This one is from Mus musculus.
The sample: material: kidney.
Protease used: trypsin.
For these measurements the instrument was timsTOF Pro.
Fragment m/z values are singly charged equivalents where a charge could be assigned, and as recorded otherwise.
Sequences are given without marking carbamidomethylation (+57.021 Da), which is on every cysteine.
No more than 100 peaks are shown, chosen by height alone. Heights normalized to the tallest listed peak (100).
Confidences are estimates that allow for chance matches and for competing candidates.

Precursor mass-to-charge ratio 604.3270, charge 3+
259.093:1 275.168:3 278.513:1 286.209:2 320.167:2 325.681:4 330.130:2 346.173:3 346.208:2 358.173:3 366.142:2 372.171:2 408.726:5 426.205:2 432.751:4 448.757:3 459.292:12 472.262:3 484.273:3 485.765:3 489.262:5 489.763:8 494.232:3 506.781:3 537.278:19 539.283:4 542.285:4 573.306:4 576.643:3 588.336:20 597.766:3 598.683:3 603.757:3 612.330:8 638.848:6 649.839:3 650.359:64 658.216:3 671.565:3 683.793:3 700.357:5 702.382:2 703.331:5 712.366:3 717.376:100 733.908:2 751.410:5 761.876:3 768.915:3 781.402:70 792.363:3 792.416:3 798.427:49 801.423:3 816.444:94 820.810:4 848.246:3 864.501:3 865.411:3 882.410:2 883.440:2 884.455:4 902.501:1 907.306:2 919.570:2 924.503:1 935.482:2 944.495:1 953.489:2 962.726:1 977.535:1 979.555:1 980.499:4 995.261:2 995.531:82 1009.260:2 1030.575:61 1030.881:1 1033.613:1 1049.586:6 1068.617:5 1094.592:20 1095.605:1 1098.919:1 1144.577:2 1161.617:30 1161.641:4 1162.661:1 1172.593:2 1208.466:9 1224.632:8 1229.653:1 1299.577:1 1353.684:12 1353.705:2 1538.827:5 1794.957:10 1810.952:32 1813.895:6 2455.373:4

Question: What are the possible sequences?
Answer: AHSIQIMK[+86.0368]VEEIAAGK (90%)

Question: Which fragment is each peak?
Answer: 275.168: y3, 346.208: y4, 459.292: y5, 588.336: y6, 717.376: y7, 816.444: y8, 408.726: y8(2+), 1030.575: y9, 1161.617: y10, 537.278: b5, 650.359: b6, 325.681: b6(2+), 781.402: b7, 995.531: b8, 1094.592: b9, 612.330: b10(2+), 768.915: b13(2+), 700.357: y7-NH3, 798.427: y8-H2O, 506.781: y9-H2O(2+), 1144.577: y10-NH3, 977.535: b8-H2O, 489.262: b8-H2O(2+), 489.763: b8-NH3(2+), 259.093: int EE, 1095.605: b9 13C